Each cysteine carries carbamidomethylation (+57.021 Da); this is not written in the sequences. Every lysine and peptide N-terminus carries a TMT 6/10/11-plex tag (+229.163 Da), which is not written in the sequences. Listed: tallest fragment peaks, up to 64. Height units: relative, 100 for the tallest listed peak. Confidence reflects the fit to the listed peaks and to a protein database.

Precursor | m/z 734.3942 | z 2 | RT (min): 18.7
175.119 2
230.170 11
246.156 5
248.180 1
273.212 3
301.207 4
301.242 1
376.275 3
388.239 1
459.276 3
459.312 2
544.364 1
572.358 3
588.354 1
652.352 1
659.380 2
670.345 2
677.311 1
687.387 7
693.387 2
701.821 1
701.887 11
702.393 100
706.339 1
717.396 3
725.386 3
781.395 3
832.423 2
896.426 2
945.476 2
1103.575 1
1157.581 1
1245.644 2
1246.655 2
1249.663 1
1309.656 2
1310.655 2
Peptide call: ASAIN(deam)EEM(ox)K
Reliability: 99%
Bonds covered: 8 of 8 | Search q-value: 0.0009 | Neutral mass: 1466.774 Da | Order not fixed by the main ion series: none
Peaks accounted for: {"230.170": "tag ion", "273.212": "a1", "301.207": "b1", "376.275": "y1", "388.239": "b2", "459.276": "b3", "459.312": "y2-CH4SO", "544.364": "a4", "572.358": "b4", "588.354": "y3-CH4SO", "652.352": "y3", "687.387": "b5", "702.393": "prec-CH4SO^2", "717.396": "y4-CH4SO", "725.386": "prec-H2O^2", "781.395": "y4", "832.423": "y5-CH4SO", "896.426": "y5", "945.476": "b7", "1103.575": "y8-CH4SO"}

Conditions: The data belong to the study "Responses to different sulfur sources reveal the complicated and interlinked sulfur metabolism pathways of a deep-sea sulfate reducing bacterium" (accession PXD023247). Material from Oceanidesulfovibrio marinus was analysed. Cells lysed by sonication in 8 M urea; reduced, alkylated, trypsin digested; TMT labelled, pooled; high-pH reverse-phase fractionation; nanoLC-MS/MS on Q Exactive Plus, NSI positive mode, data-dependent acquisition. The sample: run type: fraction series; strain: CS1; material: cells. Digestion of the proteins employed trypsin. Run on Q Exactive Plus, fragmented with HCD.